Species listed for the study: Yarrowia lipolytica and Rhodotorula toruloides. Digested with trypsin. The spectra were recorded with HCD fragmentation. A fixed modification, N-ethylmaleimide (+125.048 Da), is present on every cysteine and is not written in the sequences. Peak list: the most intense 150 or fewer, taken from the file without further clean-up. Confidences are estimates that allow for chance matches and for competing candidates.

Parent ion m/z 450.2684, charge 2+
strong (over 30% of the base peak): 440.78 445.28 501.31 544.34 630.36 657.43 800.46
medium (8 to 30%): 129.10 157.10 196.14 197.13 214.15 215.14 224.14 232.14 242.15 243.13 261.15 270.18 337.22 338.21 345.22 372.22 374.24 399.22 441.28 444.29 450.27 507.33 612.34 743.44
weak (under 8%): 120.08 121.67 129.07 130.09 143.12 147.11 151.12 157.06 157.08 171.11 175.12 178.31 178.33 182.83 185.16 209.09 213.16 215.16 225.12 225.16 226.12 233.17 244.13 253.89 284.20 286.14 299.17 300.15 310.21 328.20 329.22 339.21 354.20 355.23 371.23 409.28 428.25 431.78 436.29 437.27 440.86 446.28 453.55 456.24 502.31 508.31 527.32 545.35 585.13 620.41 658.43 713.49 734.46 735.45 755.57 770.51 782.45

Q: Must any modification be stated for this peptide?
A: No modification to report.

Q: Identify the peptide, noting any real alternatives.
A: VGLEGVIGR (high, 99%)

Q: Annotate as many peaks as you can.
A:
- a(2), 129.10
- int. GL-CO, 143.12
- b(2), 157.10
- int. GL, 171.11
- y(1), 175.12
- int. VI-CO, 185.16
- int. VI, 213.16
- int. LE-CO, 215.14
- int. LE-H2O, 225.12
- y(2), 232.14
- int. LE, 243.13
- b(3), 270.18
- int. EGV, 286.14
- int. GLE, 300.15
- y(3)-NH3, 328.20
- y(3), 345.22
- a(4), 371.23
- y(7)^2, 372.22
- b(4), 399.22
- a(5), 428.25
- y(4), 444.29
- prec^2, 450.27
- b(5), 456.24
- y(5), 501.31
- y(5) iso1, 502.31
- y(6)-H2O, 612.34
- y(6), 630.36
- y(7), 743.44
- y(8)-H2O, 782.45
- y(8), 800.46
Likely also present: QLIVAINK (2+, m/z 449.79): y(1) 147.11, b(2) 242.15, y(2) 261.15, b(3) 355.23, y(3) 374.24, y(4) 445.28, y(5) 544.34, y(6) 657.43, y(7) 770.51